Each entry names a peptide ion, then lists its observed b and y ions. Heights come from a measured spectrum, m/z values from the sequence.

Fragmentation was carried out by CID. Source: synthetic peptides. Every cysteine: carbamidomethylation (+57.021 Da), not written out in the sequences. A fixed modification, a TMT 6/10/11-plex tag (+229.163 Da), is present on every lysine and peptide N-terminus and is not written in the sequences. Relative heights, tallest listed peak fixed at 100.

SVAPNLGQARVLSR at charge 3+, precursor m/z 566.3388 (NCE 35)
175.119 11 y1+
262.151 5 y2+
317.202 13 b1+
351.224 5 y6++
375.235 7 y3+
415.254 4 y7++
416.271 22 b2+
443.764 4 y8++
474.303 16 y4+
487.308 80 b3+
584.361 2 b4+
605.854 29 y11++
612.357 22 b10++
630.405 2 y5+
641.373 35 y12++
661.891 9 b11++
690.907 31 y13++
698.403 69 b5+
701.442 4 y6+
718.433 11 b12++
761.949 100 b13++
811.488 9 b6+
868.509 7 b7+
886.522 2 y8+
996.568 2 b8+

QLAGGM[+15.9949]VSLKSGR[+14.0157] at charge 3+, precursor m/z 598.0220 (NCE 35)
189.135 18 y1+
246.156 7 y2+
333.188 16 y3+
345.727 9 y4++
358.229 72 b1+
402.269 26 y5++
445.785 39 y6++
471.313 51 b2+
495.319 43 y7++
542.350 48 b3+
568.837 16 y8++
599.371 4 b4+
625.858 38 y10++
656.393 40 b5+
661.377 64 y11++
690.446 20 y4+
717.919 100 y12++
730.439 62 b10++
773.955 33 b11++
802.466 95 b12++
803.530 60 y5+
890.562 16 y6+
902.497 10 b7+
989.529 9 b8+
1102.613 3 b9+

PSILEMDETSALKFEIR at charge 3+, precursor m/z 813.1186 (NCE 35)
288.203 20 y2+
414.255 7 b2+
517.832 3 y6++
527.339 13 b3+
553.350 7 y7++
564.314 10 y4+
596.866 7 y8++
640.423 13 b4+
647.390 37 y9++
711.911 60 y10++
769.466 37 b5+
834.945 20 y12++
899.466 7 y13++
900.506 10 b6+
921.572 7 y5+
937.521 20 b13++
956.008 20 y14++
1011.055 13 b14++
1012.550 7 y15++
1015.533 37 b7+
1034.656 7 y6+
1056.066 23 y16++
1075.576 100 b15++
1105.693 27 y7+
1132.118 20 b16++
1144.576 10 b8+
1192.725 3 y8+
1422.815 3 y10+

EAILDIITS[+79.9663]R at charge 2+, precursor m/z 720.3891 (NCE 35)
335.170 2 y5++
342.117 3 y2+
359.213 9 b1+
430.250 13 b2+
443.165 4 y3+
449.226 1 y7++
505.768 5 y8++
541.286 11 y9++
543.334 17 b3+
556.249 9 y4+
656.418 23 b4+
669.333 42 y5+
771.445 100 b5+
784.360 10 y6+
884.529 13 b6+
897.444 9 y7+
997.613 16 b7+
1010.528 4 y8+
1081.565 21 y9+
1098.661 7 b8+
1265.659 8 b9+

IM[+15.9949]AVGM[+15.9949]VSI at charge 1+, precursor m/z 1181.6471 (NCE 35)
343.254 2 b1+
490.290 10 b2+
522.259 2 y5+
561.327 14 b3+
621.328 4 y6+
660.395 57 b4+
692.365 2 y7+
717.417 18 b5+
839.400 13 y8+
864.452 40 b6+
963.521 100 b7+
1050.552 49 b8+

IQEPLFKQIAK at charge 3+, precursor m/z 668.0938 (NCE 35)
343.254 19 b1+
376.276 24 y1+
447.313 24 y2+
471.313 12 b2+
523.360 16 y5++
560.397 34 y3+
596.895 16 y6++
600.355 41 b3+
653.437 43 y7++
657.913 30 b7++
688.456 14 y4+
697.408 1 b4+
701.963 100 y8++
721.942 35 b8++
766.484 22 y9++
778.484 28 b9++
810.492 8 b5+
814.003 16 b10++
830.514 47 y10++
957.561 8 b6+
1045.713 7 y5+
1192.782 1 y6+
1402.919 3 y8+

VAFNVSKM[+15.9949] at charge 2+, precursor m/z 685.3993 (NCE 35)
329.239 29 b1+
400.276 20 b2+
521.284 2 y7++
523.311 4 y2+
547.344 21 b3+
602.876 100 b7++
610.343 21 y3+
661.387 18 b4+
709.412 7 y4+
760.456 25 b5+
823.455 14 y5+
847.488 8 b6+
970.523 18 y6+
1041.560 35 y7+
1204.745 2 b7+

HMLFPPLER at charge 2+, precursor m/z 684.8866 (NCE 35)
304.162 1 y2+
367.229 26 b1+
379.715 3 b4++
428.241 3 b5++
476.767 1 b6++
498.270 29 b2+
514.298 5 y4+
533.309 3 b7++
597.831 1 b8++
611.354 90 b3+
758.422 100 b4+
855.475 4 b5+
871.504 36 y7+
1002.544 48 y8+
1065.612 4 b7+
1194.654 11 b8+

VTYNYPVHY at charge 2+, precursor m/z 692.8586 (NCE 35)
319.140 27 y2+
329.239 2 b1+
430.286 2 b2+
515.261 16 y4+
593.350 3 b3+
602.322 100 b8++
678.325 5 y5+
707.393 12 b4+
870.456 47 b5+
967.509 3 b6+
1056.479 4 y8+
1066.577 100 b7+

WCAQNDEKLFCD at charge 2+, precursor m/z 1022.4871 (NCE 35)
416.250 15 b1+
441.144 1 y3+
554.228 2 y4+
576.280 17 b2+
647.317 14 b3+
734.851 1 y10++
745.877 82 b8++
775.376 18 b4+
802.419 87 b9++
875.953 100 b10++
889.419 14 b5+
911.486 34 y5+
955.968 66 b11++
1004.446 91 b6+
1040.528 63 y6+
1133.488 26 b7+
1155.555 10 y7+
1269.598 15 y8+
1397.657 6 y9+
1468.694 13 y10+
1490.746 2 b8+
1603.830 2 b9+
1628.725 15 y11+

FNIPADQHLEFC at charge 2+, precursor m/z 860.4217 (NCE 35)
326.117 2 y2+
377.239 2 b1+
491.282 11 b2+
568.244 7 y4+
576.804 34 b8++
604.366 23 b3+
633.346 31 b9++
697.867 100 b10++
701.418 1 b4+
705.302 6 y5+
771.401 50 b11++
772.456 6 b5+
833.361 6 y6+
887.482 36 b6+
948.388 2 y7+
1015.541 26 b7+
1116.478 14 y9+
1152.600 8 b8+
1265.684 3 b9+

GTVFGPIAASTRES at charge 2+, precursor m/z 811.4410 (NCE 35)
287.192 11 b1+
388.239 29 b2+
487.308 42 b3+
492.241 5 y4+
579.273 29 y5+
617.825 76 y12++
634.376 55 b4+
650.310 16 y6+
668.349 5 y13++
691.398 45 b5+
694.398 53 b12++
721.348 21 y7+
758.920 100 b13++
788.450 11 b6+
901.534 32 b7+
931.484 32 y9+
972.572 39 b8+
988.506 74 y10+
1043.609 24 b9+
1130.641 11 b10+
1135.574 68 y11+
1231.688 5 b11+
1234.643 21 y12+
1335.690 8 y13+

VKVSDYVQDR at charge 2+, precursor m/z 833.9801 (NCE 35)
329.239 2 b1+
418.204 2 y3+
494.316 13 b5++
517.273 1 y4+
575.847 6 b6++
625.381 7 b7++
669.864 6 y9++
680.336 99 y5+
686.497 10 b2+
689.411 10 b8++
746.924 33 b9++
785.565 9 b3+
795.363 4 y6+
872.597 2 b4+
882.395 7 y7+
981.464 7 y8+
987.624 100 b5+
1150.687 4 b6+
1249.756 5 b7+
1338.721 7 y9+
1377.814 2 b8+
1492.841 33 b9+